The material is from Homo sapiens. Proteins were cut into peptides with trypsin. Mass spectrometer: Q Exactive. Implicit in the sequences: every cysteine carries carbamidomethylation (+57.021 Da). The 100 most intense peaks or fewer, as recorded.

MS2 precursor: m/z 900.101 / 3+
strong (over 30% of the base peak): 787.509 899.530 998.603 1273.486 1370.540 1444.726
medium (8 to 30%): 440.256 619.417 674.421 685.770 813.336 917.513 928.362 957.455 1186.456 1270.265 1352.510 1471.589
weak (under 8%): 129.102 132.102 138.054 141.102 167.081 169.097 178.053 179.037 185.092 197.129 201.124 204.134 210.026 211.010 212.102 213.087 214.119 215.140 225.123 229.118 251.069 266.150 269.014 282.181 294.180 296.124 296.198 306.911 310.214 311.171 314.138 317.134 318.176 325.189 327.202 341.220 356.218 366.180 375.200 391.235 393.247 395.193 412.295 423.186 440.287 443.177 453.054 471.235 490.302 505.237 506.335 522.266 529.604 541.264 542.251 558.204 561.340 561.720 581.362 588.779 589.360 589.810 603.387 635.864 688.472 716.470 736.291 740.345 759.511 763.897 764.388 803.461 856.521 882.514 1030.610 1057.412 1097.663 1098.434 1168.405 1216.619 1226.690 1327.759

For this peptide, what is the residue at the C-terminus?
Lysine, symbol K.

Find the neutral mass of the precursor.
Applying (m/z − 1.00728) × 3 yields 2697.281 Da.

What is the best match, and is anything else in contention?
APPPVVLLPDVETPSEEDCMFGNGK
Estimated confidence: 0.90

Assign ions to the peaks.
129.102 y1-H2O, 141.102 a2, 167.081 PS-H2O internal, 169.097 b2, 185.092 PS internal, 197.129 PV internal, 201.124 VE-CO internal, 204.134 y2, 213.087 PD internal, 229.118 VE internal, 266.150 b3, 294.180 PPV internal, 296.198 PVV internal, 318.176 y3, 375.200 y4, 391.235 PPPV internal, 393.247 PPVV internal, 443.177 PSEE internal, 490.302 PPPVV internal, 505.237 y5-NH3, 506.335 PPVVL internal, 522.266 y5, 558.204 PSEED internal, 561.340 b6, 603.387 PPPVVL internal, 619.417 PPVVLL internal, 674.421 b7, 685.770 y12^2, 736.291 y13^2, 759.511 a8, 787.509 b8, 813.336 y7, 928.362 y8, 1057.412 y9, 1186.456 y10, 1273.486 y11, 1352.510 y12-H2O, 1370.540 y12, 1471.589 y13

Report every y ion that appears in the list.
y2, y3, y4, y5, y7, y8, y9, y10, y11, y12 and y13.

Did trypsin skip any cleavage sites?
Missed sites: 0.

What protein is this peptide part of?
Plasminogen (PLG, P00747), residues 463 to 487.

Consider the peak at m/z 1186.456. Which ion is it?
m/z 1186.456: y10, the last 10 residues (EEDCMFGNGK), charge 1+.